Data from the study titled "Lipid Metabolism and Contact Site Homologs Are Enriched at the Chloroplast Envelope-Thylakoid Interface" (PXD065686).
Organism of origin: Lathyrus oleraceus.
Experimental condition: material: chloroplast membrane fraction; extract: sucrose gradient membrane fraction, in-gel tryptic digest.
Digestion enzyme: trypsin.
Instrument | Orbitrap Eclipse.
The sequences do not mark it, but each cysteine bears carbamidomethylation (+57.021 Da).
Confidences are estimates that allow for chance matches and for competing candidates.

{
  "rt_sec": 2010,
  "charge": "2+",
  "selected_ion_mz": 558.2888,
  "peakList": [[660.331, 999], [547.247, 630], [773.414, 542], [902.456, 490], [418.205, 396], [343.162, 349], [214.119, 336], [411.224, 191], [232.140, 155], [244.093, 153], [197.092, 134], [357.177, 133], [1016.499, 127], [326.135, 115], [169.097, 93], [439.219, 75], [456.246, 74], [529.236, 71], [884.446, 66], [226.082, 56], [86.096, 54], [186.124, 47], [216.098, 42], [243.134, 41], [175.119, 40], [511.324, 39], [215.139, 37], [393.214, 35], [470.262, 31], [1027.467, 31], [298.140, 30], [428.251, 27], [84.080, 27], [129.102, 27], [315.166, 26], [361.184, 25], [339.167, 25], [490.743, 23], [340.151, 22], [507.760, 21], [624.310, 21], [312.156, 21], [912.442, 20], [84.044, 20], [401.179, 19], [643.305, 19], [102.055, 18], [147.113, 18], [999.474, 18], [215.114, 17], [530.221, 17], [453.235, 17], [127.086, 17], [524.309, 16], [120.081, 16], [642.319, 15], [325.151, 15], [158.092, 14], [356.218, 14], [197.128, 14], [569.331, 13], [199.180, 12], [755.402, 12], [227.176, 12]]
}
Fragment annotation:
ion	m/z
y1+	175.119
y2+	232.140
y3+	361.184
y4+	418.205
y5+	547.247
y6+	660.331
y7+	773.414
y8+	902.456
y9+	1016.499
b2+	214.119
b3+	343.162
b4+	456.246
b5+	569.331
y1-NH3+	158.092
y2-NH3+	215.114
y4-NH3+	401.179
y5-H2O+	529.236
y5-NH3+	530.221
y6-H2O+	642.319
y6-NH3+	643.305
y9-NH3+	999.474
b2-NH3+	197.092
b3-H2O+	325.151
b3-NH3+	326.135
b4-NH3+	439.219
a2+	186.124
a3+	315.166
a4+	428.251
internal LL-CO	199.180
internal EL-CO	215.139
internal NE-CO	216.098
internal NE-H2O	226.082
internal LL	227.176
internal EL	243.134
internal NE	244.093
internal NEL-H2O	339.167
internal ELL	356.218
internal NEL	357.177
internal NELL	470.262
imm(E-H2O)	84.044
imm(L/I)	86.096
imm(E)	102.055
ID: VNELLEGEGR (0.99)
Calculated monoisotopic mass: 1114.5619 Da
Error: +1.1 ppm
Order not shown by the fragments: none